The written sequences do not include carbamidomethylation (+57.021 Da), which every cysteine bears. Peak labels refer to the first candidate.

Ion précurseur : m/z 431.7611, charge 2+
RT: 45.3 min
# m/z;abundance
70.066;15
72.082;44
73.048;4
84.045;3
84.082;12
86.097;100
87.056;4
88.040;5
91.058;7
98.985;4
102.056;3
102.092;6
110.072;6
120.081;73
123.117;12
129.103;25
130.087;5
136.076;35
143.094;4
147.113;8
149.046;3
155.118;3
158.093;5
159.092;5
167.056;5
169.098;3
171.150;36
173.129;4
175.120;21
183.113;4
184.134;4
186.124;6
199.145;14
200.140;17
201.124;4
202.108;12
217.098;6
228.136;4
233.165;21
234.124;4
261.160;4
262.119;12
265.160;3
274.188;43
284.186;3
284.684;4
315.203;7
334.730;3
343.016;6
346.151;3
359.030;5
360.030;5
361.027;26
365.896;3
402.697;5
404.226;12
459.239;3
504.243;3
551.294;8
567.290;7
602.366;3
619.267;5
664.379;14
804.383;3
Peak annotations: 175.120 -> y1 +R, 551.294 -> y4 +TQF, 664.379 -> y5 +L, 199.145 -> b2 +VV, 158.093 -> y1-17, 171.150 -> a2, 72.082 -> imm V, 84.045 -> imm Q-17, 86.097 -> imm L/I, 120.081 -> imm F
Rank 1: VVLTQFR
Est. probability: 0.85
Other candidates: anything else - 0.15
Chemical formula: C40H67N11O10; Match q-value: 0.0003; From protein: Uncharacterized protein (Esi_0000_0006, D8LAS7); Position in protein: 122-128; Taxon: Ectocarpus siliculosus; Measured neutral mass: 861.508 Da

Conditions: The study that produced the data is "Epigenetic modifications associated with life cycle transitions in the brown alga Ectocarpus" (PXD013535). Sample origin: Ectocarpus siliculosus. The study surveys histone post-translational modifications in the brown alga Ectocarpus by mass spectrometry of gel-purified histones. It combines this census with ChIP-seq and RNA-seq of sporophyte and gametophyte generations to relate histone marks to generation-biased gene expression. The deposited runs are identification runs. Conditions of this sample: strain: Ec32; material: histones from isolated nuclei; extract: acid-extracted histones, SDS-PAGE gel band, protease digest. The proteins were cleaved with trypsin. For these measurements the instrument was Q Exactive HF-X and fragmentation was done by HCD.